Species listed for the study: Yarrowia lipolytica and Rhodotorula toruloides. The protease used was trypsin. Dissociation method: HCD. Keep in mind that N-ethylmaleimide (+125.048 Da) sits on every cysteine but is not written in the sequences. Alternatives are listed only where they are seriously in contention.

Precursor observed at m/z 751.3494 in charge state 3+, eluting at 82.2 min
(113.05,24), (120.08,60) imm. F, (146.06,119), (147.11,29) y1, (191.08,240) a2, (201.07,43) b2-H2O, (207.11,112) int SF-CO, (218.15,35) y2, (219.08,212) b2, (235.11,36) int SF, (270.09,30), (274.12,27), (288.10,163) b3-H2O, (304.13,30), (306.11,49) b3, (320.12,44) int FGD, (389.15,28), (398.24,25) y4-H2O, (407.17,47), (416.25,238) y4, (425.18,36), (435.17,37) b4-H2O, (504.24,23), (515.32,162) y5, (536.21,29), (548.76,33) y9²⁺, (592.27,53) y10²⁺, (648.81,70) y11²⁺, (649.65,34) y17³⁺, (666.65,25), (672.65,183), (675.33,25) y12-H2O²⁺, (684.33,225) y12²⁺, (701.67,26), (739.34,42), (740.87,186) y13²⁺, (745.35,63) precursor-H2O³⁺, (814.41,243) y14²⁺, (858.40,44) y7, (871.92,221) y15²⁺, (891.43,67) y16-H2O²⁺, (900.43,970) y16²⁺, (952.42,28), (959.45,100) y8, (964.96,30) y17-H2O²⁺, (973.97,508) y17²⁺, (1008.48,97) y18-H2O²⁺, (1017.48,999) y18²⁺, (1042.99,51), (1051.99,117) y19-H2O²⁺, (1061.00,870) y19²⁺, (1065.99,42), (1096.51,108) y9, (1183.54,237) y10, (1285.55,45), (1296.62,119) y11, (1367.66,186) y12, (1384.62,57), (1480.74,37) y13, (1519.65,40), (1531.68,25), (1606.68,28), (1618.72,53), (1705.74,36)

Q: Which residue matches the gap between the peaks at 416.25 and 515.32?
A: The spacing comes out at 99.07. That corresponds to valine (V), residue mass 99.07.

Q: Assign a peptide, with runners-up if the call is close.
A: MSSFGDFIALSHTCDVPTAK
Match confidence: near certain